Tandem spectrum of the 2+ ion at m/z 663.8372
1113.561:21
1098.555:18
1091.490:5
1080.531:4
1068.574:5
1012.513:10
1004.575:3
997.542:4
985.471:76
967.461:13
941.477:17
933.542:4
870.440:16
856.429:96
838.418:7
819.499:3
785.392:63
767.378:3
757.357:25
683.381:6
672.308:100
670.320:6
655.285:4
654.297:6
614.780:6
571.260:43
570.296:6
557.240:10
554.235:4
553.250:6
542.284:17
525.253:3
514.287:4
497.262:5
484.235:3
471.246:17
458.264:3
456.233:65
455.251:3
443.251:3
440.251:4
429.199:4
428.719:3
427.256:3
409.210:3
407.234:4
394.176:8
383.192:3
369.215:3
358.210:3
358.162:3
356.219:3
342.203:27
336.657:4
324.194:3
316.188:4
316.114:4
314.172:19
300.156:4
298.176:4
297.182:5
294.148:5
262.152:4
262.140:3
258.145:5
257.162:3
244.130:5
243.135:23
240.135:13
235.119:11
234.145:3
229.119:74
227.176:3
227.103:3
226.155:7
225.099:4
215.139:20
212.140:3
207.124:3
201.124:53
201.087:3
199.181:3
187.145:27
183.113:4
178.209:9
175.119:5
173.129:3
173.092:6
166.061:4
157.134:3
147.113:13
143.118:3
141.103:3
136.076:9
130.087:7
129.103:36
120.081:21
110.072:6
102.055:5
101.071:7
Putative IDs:
1. DLLEAITN(deam)GHSR, probability 99%
PTMs: deamidation on N8
Elemental formula: C55H91N17O21
Theoretical neutral mass: 1325.6575 Da
Mass error: +1.7 ppm
Intensity explained: 68%
Bonds covered: 9 of 11
Residues the ladder does not order: D1-L2, G9-H10
What each peak is: 102.055 [immonium E]; 110.072 [immonium H]; 173.092 [int(EA-CO)]; 175.119 [y1]; 187.145 [int(IT-CO)]; 199.181 [int(LL-CO)]; 201.087 [int(EA)]; 201.124 [a2]; 215.139 [int(IT)]; 225.099 [int(HS)]; 227.176 [int(LL)]; 229.119 [b2]; 243.135 [int(LE)]; 262.152 [y2]; 314.172 [int(LEA)]; 324.194 [b3-H2O]; 336.657 [y6²⁺]; 342.203 [b3]; 356.219 [int(LLE)]; 427.256 [int(LLEA)]; 428.719 [y8²⁺]; 443.251 [a4]; 456.233 [y4]; 471.246 [b4]; 484.235 [y9-H2O²⁺]; 514.287 [a5]; 542.284 [b5]; 553.250 [y5-H2O]; 554.235 [y5-NH3]; 571.260 [y5]; 654.297 [y6-H2O]; 655.285 [y6-NH3]; 672.308 [y6]; 767.378 [y7-H2O]; 785.392 [y7]; 838.418 [y8-H2O]; 856.429 [y8]; 967.461 [y9-H2O]; 985.471 [y9]; 1098.555 [y10]

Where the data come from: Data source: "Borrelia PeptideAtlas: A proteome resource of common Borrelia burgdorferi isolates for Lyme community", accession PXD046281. The sample was sourced from Borreliella burgdorferi.